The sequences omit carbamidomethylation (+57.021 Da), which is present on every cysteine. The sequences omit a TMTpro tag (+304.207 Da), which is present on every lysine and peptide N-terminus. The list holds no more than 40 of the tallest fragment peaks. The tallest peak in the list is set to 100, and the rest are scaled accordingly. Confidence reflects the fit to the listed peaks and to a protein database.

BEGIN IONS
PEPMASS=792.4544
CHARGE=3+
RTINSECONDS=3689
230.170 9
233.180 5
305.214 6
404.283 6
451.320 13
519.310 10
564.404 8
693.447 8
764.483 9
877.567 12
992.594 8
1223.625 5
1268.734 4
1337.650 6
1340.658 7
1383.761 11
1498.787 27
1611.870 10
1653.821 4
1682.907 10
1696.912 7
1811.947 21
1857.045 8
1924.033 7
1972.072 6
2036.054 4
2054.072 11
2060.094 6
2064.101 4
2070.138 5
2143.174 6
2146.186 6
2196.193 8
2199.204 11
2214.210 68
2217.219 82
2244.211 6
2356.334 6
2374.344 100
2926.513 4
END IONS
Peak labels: 451.320 [y1], 564.404 [y2], 693.447 [y3], 764.483 [y4], 877.567 [y5], 992.594 [y6], 1857.045 [y11], 1972.072 [y12], 404.283 [b1], 519.310 [b2], 1268.734 [b6], 1383.761 [b7], 1498.787 [b8], 1611.870 [b9], 1682.907 [b10], 1811.947 [b11], 305.214 [tag ion]
Top hit: VDSTKEDDLAELK, probability 99%
Modifications: only the fixed ones
Calculated monoisotopic mass: 2374.3413 Da
Explained intensity: 32%
Backbone bonds with an ion: 9 of 12
Organism: Rattus norvegicus
Order not shown by the fragments: S3-E6

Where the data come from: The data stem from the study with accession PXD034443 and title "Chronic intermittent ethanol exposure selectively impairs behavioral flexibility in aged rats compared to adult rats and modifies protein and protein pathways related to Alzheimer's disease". The sample analysed here came from Rattus norvegicus. Sample conditions: material: hippocampus; time: aged (70 weeks old at start); tmt mix: ethanol gavage and water gavage rats; fraction: 20. The enzyme used for digestion was trypsin. Measured on Q Exactive HF.